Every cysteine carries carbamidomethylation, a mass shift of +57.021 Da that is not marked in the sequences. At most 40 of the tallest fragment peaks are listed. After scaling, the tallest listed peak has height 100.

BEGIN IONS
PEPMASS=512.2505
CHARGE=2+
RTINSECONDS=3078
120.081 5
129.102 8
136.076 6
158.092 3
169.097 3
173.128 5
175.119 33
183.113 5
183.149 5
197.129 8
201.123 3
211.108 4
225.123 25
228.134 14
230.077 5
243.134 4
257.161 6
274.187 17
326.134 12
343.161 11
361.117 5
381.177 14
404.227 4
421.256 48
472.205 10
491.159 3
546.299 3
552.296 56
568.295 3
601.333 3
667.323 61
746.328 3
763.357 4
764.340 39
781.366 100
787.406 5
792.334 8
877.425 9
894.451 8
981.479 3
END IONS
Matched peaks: 175.119 -> y1 +R, 274.187 -> y2 +V, 421.256 -> y3 +F, 552.296 -> y4 +M, 667.323 -> y5 +D, 781.366 -> y6 +N, 894.451 -> y7 +L, 243.134 -> b2 +(+42.01)-SL, 472.205 -> b4 +ND, 158.092 -> y1-NH3, 257.161 -> y2-NH3, 404.227 -> y3-NH3, 763.357 -> y6-H2O, 764.340 -> y6-NH3, 877.425 -> y7-NH3, 225.123 -> b2-H2O, 228.134 -> int LN, 230.077 -> int ND, 343.161 -> int LND, 361.117 -> int NDM, 120.081 -> immonium F
Proposed peptide: (+42.01)-SLNDMFVR
How sure: near certain
Other candidates: n/a
Modifications: acetylation on the N-terminus
Monoisotopic mass: 1022.4855 Da
Precursor error: +0.9 ppm
Matched intensity: 82%
Bond coverage: 7 of 7

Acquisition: The sample is from Homo sapiens. Enzyme: trypsin. Dissociation method: HCD.